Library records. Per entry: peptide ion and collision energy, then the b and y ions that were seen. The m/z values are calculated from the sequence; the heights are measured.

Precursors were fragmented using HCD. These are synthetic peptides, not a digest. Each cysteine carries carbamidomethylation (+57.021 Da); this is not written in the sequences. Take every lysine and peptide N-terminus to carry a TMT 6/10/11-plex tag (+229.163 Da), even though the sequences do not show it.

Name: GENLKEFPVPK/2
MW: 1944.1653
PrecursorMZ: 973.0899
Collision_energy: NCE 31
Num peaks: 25
376.276 5 y1
416.234 4 b2
473.328 100 y2
530.277 3 b3
565.335 5 b6(2+)
572.397 3 y3
638.869 10 b7(2+)
643.361 5 b4
651.913 4 y7(2+)
669.450 23 y4
687.395 6 b8(2+)
708.455 3 y8(2+)
736.929 28 b9(2+)
765.476 7 y9(2+)
816.518 13 y5
829.998 3 y10(2+)
945.561 7 y6
1000.619 10 b5
1129.662 23 b6
1276.730 29 b7
1302.819 4 y7
1373.783 5 b8
1415.903 2 y8
1472.851 40 b9
1529.946 2 y9

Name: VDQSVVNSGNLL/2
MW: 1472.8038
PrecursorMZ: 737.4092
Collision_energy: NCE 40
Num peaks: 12
132.102 3 y1
245.186 10 y2
329.239 17 b1
444.266 53 b2
572.324 35 b3
659.356 100 b4
758.425 92 b5
857.493 39 b6
971.536 13 b7
1058.568 1 b8
1115.589 3 b9
1229.632 4 b10

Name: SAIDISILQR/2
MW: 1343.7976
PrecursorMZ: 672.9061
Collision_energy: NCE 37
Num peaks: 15
175.119 55 y1
303.178 7 y2
317.202 24 b1
388.239 29 b2
416.262 7 y3
501.323 19 b3
529.346 5 y4
616.350 100 b4
729.462 95 y6
816.466 57 b6
844.489 14 y7
929.551 21 b7
957.573 10 y8
1028.610 14 y9
1042.635 12 b8

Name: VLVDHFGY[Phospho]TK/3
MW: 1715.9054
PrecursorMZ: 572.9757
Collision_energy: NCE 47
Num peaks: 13
329.239 40 b1
376.276 42 y1
397.242 15 b5(2+)
442.323 43 b2
477.323 18 y2
499.287 2 b7(2+)
531.255 1 y6(2+)
541.391 18 b3
656.418 100 b4
720.353 4 y3
777.375 18 y4
793.477 3 b5
924.443 4 y5

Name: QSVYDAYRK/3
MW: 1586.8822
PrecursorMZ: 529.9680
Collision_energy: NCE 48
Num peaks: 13
266.692 5 y2(2+)
348.224 3 y3(2+)
358.229 79 b1
376.276 91 y1
383.742 56 y4(2+)
445.261 100 b2
544.329 56 b3
707.393 12 b4
766.477 5 y4
822.419 50 b5
893.457 7 b6
1044.568 5 y6
1056.520 4 b7

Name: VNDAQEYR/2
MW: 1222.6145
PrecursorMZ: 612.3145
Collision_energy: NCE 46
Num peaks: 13
175.119 69 y1
329.239 25 b1
338.182 62 y2
443.282 11 b2
467.225 4 y3
558.308 100 b3
595.283 3 y4
629.346 28 b4
666.321 46 y5
757.404 20 b5
781.348 3 y6
886.447 6 b6
895.390 5 y7

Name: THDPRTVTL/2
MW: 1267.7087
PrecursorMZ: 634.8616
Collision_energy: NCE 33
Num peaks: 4
331.218 3 b1
468.277 2 b2
583.304 100 b3
686.420 96 y6

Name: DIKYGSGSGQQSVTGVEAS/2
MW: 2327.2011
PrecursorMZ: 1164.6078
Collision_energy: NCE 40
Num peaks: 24
106.050 7 y1
306.130 3 y3
345.197 56 b1
458.281 13 b2
662.369 29 b9(2+)
726.398 95 b10(2+)
790.428 100 b11(2+)
815.539 34 b3
833.944 95 b12(2+)
883.478 23 b13(2+)
934.002 15 b14(2+)
962.512 19 b15(2+)
978.602 15 b4
1012.047 4 b16(2+)
1035.624 10 b5
1076.568 5 b17(2+)
1112.087 3 b18(2+)
1122.656 9 b6
1179.677 7 b7
1266.709 8 b8
1323.731 9 b9
1451.789 10 b10
1579.848 5 b11
1666.880 3 b12

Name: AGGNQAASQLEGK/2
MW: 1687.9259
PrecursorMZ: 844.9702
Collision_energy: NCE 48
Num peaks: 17
301.207 81 b1
358.229 50 b2
376.276 33 y1
415.250 54 b3
433.297 87 y2
529.293 85 b4
562.340 35 y3
657.352 100 b5
675.424 18 y4
728.389 59 b6
799.426 28 b7
803.482 4 y5
886.458 18 b8
890.514 8 y6
961.552 3 y7
1014.517 9 b9
1032.589 3 y8

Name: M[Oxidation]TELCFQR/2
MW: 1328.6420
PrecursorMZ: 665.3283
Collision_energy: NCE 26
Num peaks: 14
175.119 100 y1
303.178 8 y2
377.206 41 b1
450.246 13 y3
478.253 11 b2
607.296 50 b3
610.277 12 y4
720.380 40 b4
723.361 71 y5
852.403 97 y6
880.411 56 b5
953.451 67 y7
1027.479 29 b6
1155.538 32 b7

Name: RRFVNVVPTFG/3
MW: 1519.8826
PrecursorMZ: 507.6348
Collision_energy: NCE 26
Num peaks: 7
223.108 16 y2
421.208 3 y4
501.314 6 b6(2+)
550.848 34 b7(2+)
599.375 2 b8(2+)
649.898 100 b9(2+)
723.433 3 b10(2+)

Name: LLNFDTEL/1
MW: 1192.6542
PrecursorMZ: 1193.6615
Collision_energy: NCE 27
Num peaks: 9
343.254 34 b1
456.338 45 b2
570.381 40 b3
717.450 31 b4
738.330 2 y6
832.477 100 b5
851.415 4 y7
933.524 28 b6
1062.567 54 b7

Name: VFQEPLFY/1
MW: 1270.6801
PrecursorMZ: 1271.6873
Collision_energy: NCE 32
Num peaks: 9
329.150 6 y2
329.239 31 b1
476.307 29 b2
539.286 8 y4
604.366 56 b3
733.408 100 b4
830.461 17 b5
943.545 28 b6
1090.613 25 b7